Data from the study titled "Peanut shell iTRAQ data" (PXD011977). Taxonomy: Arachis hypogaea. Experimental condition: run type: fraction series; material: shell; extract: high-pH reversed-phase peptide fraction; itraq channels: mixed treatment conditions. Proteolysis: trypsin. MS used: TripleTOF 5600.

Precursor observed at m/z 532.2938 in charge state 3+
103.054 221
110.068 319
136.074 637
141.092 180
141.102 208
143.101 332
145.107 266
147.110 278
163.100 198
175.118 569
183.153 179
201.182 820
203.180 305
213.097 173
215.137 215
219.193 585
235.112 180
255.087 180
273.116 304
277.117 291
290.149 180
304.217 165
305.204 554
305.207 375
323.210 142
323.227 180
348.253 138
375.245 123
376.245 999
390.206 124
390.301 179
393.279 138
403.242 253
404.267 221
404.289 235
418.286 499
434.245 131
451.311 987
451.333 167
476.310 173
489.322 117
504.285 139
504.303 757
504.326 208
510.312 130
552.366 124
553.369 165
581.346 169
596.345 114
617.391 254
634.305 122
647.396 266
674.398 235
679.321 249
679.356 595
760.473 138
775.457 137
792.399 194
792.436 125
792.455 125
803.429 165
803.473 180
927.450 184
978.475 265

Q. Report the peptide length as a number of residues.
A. Length: 11 residues.

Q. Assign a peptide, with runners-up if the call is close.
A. (+304.21)-AQLGEIFELDR
How sure: secure
Close rivals: nothing close

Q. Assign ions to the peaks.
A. y1 (175.118), y2-NH3 (273.116), y2 (290.149), a1 (348.253), b1 (376.245), a2 (476.310), b2 (504.303), b3 (617.391), y6 (792.436), y8 (978.475)

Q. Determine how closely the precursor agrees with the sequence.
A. Theoretical m/z 532.2963; mass error -4.6 ppm.

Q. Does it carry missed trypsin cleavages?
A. None were missed.